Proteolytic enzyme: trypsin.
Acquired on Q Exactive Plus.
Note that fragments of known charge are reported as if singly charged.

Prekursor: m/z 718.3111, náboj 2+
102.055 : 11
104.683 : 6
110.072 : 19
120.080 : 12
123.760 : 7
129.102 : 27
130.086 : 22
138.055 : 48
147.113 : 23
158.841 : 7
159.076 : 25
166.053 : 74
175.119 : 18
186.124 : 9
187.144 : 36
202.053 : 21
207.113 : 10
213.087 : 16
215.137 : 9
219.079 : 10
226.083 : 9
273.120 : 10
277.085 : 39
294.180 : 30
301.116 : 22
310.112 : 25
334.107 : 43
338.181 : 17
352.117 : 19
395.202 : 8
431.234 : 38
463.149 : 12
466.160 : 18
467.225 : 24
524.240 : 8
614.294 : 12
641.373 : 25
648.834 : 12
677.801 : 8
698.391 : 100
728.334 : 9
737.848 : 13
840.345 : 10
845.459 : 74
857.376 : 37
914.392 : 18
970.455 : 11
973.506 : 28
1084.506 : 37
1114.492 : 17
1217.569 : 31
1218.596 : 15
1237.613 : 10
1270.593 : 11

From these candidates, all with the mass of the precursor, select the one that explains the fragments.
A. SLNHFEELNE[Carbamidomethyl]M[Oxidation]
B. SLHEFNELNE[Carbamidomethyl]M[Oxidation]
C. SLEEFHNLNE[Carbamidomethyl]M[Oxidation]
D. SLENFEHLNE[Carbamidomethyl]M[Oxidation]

B
The b and y ions that match come to 8 for A, 10 for B, 7 for C and 7 for D.

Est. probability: 90%
What each peak is: y1+ = 166.053, y2-H2O+ = 334.107, b7+ = 857.376, b9+ = 1084.506, b4+ = 467.225, immonium H = 110.072, y2+ = 352.117, y3+ = 466.160, b3+ = 338.181, b5+ = 614.294, immonium F = 120.080, immonium E = 102.055, b8+ = 970.455, b7-NH3+ = 840.345, b6+ = 728.334